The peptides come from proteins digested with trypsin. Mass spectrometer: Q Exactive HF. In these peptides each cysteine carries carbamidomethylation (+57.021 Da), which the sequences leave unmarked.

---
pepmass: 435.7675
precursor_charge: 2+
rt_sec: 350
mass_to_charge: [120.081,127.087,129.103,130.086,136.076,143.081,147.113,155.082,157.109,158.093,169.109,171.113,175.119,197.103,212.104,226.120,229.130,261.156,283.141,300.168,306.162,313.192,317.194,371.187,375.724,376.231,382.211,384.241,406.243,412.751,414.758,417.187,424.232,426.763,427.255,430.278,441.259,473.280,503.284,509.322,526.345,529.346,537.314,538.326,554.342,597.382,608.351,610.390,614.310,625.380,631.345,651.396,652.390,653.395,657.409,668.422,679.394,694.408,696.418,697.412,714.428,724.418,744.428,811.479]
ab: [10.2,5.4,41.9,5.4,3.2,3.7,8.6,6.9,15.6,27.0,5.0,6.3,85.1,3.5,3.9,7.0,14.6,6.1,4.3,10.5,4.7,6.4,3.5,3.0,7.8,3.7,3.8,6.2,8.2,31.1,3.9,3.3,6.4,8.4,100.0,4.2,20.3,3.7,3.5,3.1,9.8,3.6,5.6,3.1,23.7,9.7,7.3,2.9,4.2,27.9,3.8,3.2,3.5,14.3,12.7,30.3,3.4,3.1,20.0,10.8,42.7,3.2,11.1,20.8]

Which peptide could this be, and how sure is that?
- RGGAVIAAR [secure]

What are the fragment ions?
- int AA, 143.081
- y1-H2O, 157.109
- y1-NH3, 158.093
- int AV, 171.113
- y1, 175.119
- b2-NH3, 197.103
- y2-NH3, 229.130
- y3-NH3, 300.168
- b7²⁺, 313.192
- y3, 317.194
- b5-NH3, 424.232
- parent-H2O²⁺, 426.763
- parent-NH3²⁺, 427.255
- y4, 430.278
- b5, 441.259
- a6, 526.345
- y5, 529.346
- b6-NH3, 537.314
- b6, 554.342
- a7, 597.382
- b7-NH3, 608.351
- b7, 625.380
- y7, 657.409
- a8, 668.422
- b8-NH3, 679.394
- b8, 696.418
- y8, 714.428

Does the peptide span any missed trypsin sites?
Yes, 1; the enzyme did not cut after R1.

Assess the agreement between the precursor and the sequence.
Computed m/z 435.7670, giving +1.0 ppm error.